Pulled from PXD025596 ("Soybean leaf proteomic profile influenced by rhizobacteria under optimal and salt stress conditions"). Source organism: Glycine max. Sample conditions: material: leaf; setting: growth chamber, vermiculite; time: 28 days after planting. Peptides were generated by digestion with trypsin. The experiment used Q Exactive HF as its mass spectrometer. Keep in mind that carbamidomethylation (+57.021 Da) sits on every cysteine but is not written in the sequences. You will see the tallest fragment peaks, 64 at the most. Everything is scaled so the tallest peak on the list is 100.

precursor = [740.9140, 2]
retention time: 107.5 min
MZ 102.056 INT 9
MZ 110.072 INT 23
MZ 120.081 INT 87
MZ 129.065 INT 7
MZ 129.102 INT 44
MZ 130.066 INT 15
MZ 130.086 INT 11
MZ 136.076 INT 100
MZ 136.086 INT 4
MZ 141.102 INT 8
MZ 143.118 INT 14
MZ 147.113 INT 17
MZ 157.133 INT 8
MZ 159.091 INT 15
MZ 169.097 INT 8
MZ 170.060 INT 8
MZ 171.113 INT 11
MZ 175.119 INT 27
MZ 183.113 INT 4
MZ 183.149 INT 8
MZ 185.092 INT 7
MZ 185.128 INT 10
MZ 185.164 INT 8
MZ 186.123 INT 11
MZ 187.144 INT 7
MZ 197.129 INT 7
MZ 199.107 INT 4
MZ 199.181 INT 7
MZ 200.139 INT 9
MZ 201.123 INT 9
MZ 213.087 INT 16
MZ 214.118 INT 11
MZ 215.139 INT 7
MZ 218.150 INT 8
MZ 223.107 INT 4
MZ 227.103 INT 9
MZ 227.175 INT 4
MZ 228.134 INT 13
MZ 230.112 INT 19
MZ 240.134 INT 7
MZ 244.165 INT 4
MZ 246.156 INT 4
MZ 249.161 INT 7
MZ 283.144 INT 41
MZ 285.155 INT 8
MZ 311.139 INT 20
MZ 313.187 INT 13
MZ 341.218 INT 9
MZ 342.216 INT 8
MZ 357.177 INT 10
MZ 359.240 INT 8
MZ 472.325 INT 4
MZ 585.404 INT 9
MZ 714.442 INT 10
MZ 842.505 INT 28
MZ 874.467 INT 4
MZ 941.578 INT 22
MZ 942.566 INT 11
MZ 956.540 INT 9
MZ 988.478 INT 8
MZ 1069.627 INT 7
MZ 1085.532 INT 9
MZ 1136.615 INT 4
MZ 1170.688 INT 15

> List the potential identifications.
FYTQVQEIILAR [99%]

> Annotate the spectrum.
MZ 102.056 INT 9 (imm(E))
MZ 110.072 INT 23 (n/a)
MZ 120.081 INT 87 (imm(F))
MZ 129.065 INT 7 (n/a)
MZ 129.102 INT 44 (n/a)
MZ 130.066 INT 15 (n/a)
MZ 130.086 INT 11 (n/a)
MZ 136.076 INT 100 (imm(Y))
MZ 136.086 INT 4 (n/a)
MZ 141.102 INT 8 (n/a)
MZ 143.118 INT 14 (n/a)
MZ 147.113 INT 17 (n/a)
MZ 157.133 INT 8 (LA-CO internal)
MZ 159.091 INT 15 (n/a)
MZ 169.097 INT 8 (n/a)
MZ 170.060 INT 8 (n/a)
MZ 171.113 INT 11 (n/a)
MZ 175.119 INT 27 (y1)
MZ 183.113 INT 4 (n/a)
MZ 183.149 INT 8 (n/a)
MZ 185.092 INT 7 (n/a)
MZ 185.128 INT 10 (LA internal)
MZ 185.164 INT 8 (n/a)
MZ 186.123 INT 11 (n/a)
MZ 187.144 INT 7 (n/a)
MZ 197.129 INT 7 (n/a)
MZ 199.107 INT 4 (n/a)
MZ 199.181 INT 7 (II-CO internal)
MZ 200.139 INT 9 (QV-CO internal)
MZ 201.123 INT 9 (n/a)
MZ 213.087 INT 16 (n/a)
MZ 214.118 INT 11 (n/a)
MZ 215.139 INT 7 (n/a)
MZ 218.150 INT 8 (n/a)
MZ 223.107 INT 4 (n/a)
MZ 227.103 INT 9 (n/a)
MZ 227.175 INT 4 (II internal)
MZ 228.134 INT 13 (QV internal)
MZ 230.112 INT 19 (TQ internal)
MZ 240.134 INT 7 (n/a)
MZ 244.165 INT 4 (n/a)
MZ 246.156 INT 4 (y2)
MZ 249.161 INT 7 (n/a)
MZ 283.144 INT 41 (a2)
MZ 285.155 INT 8 (n/a)
MZ 311.139 INT 20 (b2)
MZ 313.187 INT 13 (n/a)
MZ 341.218 INT 9 (n/a)
MZ 342.216 INT 8 (y3-NH3)
MZ 357.177 INT 10 (VQE internal)
MZ 359.240 INT 8 (y3)
MZ 472.325 INT 4 (y4)
MZ 585.404 INT 9 (y5)
MZ 714.442 INT 10 (y6)
MZ 842.505 INT 28 (y7)
MZ 874.467 INT 4 (n/a)
MZ 941.578 INT 22 (y8)
MZ 942.566 INT 11 (n/a)
MZ 956.540 INT 9 (n/a)
MZ 988.478 INT 8 (n/a)
MZ 1069.627 INT 7 (y9)
MZ 1085.532 INT 9 (n/a)
MZ 1136.615 INT 4 (n/a)
MZ 1170.688 INT 15 (y10)

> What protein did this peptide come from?
glycerol-1-phosphatase (GLYMA_13G096400, I1LVR2), residues 31 to 42 (shared; other genes: 1).

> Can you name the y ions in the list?
y1, y2, y3, y4, y5, y6, y7, y8, y9 and y10.